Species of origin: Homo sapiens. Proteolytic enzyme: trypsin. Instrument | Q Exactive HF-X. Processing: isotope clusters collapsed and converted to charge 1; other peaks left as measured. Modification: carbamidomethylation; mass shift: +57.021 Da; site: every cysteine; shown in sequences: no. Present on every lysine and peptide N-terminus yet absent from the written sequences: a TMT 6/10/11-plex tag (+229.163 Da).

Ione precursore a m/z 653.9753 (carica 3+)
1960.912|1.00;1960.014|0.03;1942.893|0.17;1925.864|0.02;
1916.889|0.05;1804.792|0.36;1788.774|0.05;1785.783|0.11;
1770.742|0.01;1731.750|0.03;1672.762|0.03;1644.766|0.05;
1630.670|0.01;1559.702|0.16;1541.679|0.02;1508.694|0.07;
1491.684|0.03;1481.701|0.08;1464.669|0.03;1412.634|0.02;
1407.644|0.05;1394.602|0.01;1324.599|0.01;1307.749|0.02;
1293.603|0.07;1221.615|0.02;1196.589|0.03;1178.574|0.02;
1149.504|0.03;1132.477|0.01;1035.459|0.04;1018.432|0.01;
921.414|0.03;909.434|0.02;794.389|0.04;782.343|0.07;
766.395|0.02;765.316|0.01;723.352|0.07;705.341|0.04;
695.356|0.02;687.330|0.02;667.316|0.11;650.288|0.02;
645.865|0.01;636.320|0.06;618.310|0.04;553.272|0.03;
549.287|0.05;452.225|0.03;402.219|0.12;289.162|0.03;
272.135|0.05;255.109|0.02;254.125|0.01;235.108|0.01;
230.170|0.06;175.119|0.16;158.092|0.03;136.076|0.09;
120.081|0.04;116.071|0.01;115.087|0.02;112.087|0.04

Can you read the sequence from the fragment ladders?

The precursor, m/z 653.9753 with charge state 3+, has neutral mass 1958.904 Da.

y series read C-terminus first; origin at water plus a proton (19.018):
y1 175.119: +156.101 = R
y2 289.162: +114.043 = N
y3 452.225: +163.063 = Y
y4 553.272: +101.047 = T
y5 667.316: +114.044 = N
y6 782.343: +115.027 = D
y? 1324.599: +542.256 = an unread stretch
How far from the last y ion to MH+? 635.31 = an unread stretch

b ladder, starting at 1.007 for a proton, read from the N-terminus:
b2 402.219: +401.212 = a gap consistent with D + G, after taking off the terminal +229.16
b3 549.287: +147.068 = F
b4 636.320: +87.033 = S
b5 723.352: +87.032 = S
b6 794.389: +71.037 = A
b? 1178.574: +384.185 = an unread stretch
b? 1293.603: +115.029 = D
b? 1407.644: +114.041 = N
b? 1508.694: +101.050 = T
What is left from the last b ion to MH+ less water: 433.21 = an unread stretch

From these steps alone: (401.212 Da)FSSA(384.185 Da)DNTYNR.

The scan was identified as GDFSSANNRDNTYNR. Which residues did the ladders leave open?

401.212 = (+229.16)-GD (calculated 401.211)
384.185 = NNR (calculated 384.187)
Peptide mass: 1958.903 Da (calculated).

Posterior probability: 99%
Assigned peaks: 175.119 -> y1, 402.219 -> b2, 667.316 -> y5, 136.076 -> Imm-Y, 723.352 -> b5, 782.343 -> y6, 1508.694 -> b12, 1293.603 -> b10, 230.170 -> whole tag, 636.320 -> b4, 549.287 -> b3, 1407.644 -> b11, 272.135 -> y2-NH3, 705.341 -> b5-H2O, 1035.459 -> y8-NH3, 112.087 -> Imm-R-NH3, 794.389 -> b6, 618.310 -> b4-H2O, 120.081 -> Imm-F, 1149.504 -> y9-NH3, 553.272 -> y4, 158.092 -> y1-NH3, 289.162 -> y2, 452.225 -> y3, 921.414 -> y7-NH3, 650.288 -> y5-NH3, 695.356 -> a5, 1178.574 -> b9, 1541.679 -> y13-NH3, 766.395 -> a6, 765.316 -> y6-NH3, 1324.599 -> y11, 1394.602 -> y12-NH3